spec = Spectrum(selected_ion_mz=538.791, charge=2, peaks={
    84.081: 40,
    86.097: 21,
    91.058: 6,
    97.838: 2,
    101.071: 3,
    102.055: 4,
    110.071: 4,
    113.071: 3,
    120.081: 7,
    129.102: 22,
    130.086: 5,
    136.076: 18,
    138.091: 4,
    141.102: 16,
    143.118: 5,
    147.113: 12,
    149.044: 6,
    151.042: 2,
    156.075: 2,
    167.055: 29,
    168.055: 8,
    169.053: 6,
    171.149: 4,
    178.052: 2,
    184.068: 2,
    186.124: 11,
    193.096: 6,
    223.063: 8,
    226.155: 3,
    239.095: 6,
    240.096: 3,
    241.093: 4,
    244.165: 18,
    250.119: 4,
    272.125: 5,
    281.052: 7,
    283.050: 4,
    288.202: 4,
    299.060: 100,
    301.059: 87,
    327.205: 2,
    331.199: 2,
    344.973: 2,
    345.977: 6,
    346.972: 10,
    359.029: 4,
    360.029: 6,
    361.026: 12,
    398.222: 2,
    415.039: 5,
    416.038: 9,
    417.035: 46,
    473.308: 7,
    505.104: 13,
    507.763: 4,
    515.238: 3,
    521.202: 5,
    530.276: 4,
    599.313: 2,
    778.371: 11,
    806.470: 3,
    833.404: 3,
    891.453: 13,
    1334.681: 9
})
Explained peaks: y1 +K 147.113 | y2 +P 244.165 | y3 +S 331.199 | y7 778.371 | y8 +L 891.453 | b1 +[+57.0215]-K 186.124 | b5 599.313 | b7 +FS 833.404 | y1-H2O 129.102 | y1-NH3 130.086 | y2-H2O 226.155 | prec-NH3²⁺ 530.276 | imm. K-NH3 84.081 | imm. L/I 86.097 | imm. F 120.081
Rank 1: [+57.0215]-KLDNAFSPK, tentative, 50%; else K[+57.0215]LDNAFSPK, doubtful, 25%
The fragments leave the site open.
Measured neutral mass: 1075.567 Da

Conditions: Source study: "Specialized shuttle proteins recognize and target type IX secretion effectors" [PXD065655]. The sample is from Flavobacterium johnsoniae. The study asks which PorP/SprF-like shuttle proteins recognize Type B C-terminal domains (CTDs) of type IX secretion substrates in Flavobacterium johnsoniae. Strains producing sfGFP fused to various CTDs, or periplasmic sfGFP as a control, were cross-linked and anti-GFP pull-downs were analysed by label-free quantitative proteomics, with three biological replicates each injected three times. Conditions of this sample: strain: CJ1827 (streptomycin-resistant derivative of ATCC 17061); material: cell lysate; medium: Casitone Yeast Extract (CYE); extract: anti-GFP co-immunoprecipitation after DSSO cross-linking. Digestion protease: trypsin. The spectra were recorded on Q Exactive Plus. Note that fragments of known charge are reported as if singly charged.